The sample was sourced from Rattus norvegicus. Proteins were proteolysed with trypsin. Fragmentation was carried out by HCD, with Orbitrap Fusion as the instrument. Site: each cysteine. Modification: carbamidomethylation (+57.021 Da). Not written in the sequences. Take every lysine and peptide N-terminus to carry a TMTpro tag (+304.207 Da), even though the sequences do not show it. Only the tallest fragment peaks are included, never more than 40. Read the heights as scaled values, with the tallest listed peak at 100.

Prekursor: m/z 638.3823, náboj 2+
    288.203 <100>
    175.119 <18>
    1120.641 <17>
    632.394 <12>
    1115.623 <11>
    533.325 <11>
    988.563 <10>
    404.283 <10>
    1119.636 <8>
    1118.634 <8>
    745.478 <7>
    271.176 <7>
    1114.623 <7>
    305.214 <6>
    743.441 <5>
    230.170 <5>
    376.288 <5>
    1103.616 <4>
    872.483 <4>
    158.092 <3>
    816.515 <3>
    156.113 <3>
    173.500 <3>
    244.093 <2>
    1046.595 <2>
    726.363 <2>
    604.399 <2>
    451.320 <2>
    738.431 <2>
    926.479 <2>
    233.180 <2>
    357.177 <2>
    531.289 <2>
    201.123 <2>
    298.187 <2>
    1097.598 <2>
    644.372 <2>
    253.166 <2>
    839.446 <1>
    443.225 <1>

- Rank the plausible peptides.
  VEVLAGDLR (0.99)

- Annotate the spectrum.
  y1-17 158.092; y1 175.119; internal AGD 244.093; y2-17 271.176; y2 288.203; cleaved tag 305.214; internal LAGD 357.177; a1 376.288; b1 404.283; y4-17 443.225; y5 531.289; b2 533.325; a3 604.399; b3 632.394; y6 644.372; y7 743.441; b4 745.478; b5 816.515; y8 872.483; b7 988.563

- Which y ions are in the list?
  y1, y2, y5, y6, y7 and y8.

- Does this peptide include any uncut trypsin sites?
  No site was missed.

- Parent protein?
  Contactin-2 (Cntn2, P22063), residues 375 to 383.